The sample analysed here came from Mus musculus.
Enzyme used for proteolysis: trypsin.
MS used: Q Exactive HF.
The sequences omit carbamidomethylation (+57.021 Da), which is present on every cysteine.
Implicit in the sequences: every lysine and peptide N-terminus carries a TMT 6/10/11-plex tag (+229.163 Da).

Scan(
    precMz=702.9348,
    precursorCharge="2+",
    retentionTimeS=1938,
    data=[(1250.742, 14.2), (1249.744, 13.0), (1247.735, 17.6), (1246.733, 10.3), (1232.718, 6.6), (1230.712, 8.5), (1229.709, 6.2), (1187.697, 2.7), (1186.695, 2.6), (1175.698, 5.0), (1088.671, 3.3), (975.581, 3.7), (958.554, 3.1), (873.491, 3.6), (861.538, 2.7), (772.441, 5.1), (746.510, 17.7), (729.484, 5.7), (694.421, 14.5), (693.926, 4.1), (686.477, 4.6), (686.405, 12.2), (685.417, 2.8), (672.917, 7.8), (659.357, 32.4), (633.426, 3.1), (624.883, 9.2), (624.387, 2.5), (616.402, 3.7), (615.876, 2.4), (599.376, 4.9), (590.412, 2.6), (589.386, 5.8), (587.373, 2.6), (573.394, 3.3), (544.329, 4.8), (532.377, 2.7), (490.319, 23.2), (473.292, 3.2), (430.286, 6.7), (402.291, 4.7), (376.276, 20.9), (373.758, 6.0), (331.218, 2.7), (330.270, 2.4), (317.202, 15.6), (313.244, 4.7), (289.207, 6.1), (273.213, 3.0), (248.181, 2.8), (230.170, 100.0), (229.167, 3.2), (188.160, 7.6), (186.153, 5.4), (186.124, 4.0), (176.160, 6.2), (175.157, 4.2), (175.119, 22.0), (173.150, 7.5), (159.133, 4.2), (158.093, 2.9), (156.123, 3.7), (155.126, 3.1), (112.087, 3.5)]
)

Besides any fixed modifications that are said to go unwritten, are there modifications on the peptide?
No, none to report.

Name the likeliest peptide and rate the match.
SLNDITKR (0.99)

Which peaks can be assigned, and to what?
y1 at 175.119 | y2 at 532.377 | y3 at 633.426 | y4 at 746.510 | y4^2 at 373.758 | y5 at 861.538 | y6 at 975.581 | y7 at 1088.671 | b1 at 317.202 | b2 at 430.286 | b3 at 544.329 | b4 at 659.357 | b5 at 772.441 | b6 at 873.491 | b7^2 at 615.876 | y1-NH3 at 158.093 | y3-NH3 at 616.402 | y4-NH3 at 729.484 | y6-NH3 at 958.554 | a1 at 289.207 | a2 at 402.291 | precursor-H2O^2 at 693.926 | precursor-NH3^2 at 694.421 | Imm-R-NH3 at 112.087 | cleaved tag at 230.170

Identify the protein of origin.
ATP synthase peripheral stalk subunit OSCP, mitochondrial (Atp5po, Q9DB20), residues 91 to 98.

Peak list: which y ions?
y1, y2, y3, y4, y5, y6 and y7.

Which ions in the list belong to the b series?
b1, b2, b3, b4, b5, b6 and b7.

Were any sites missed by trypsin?
1 altogether: after K7.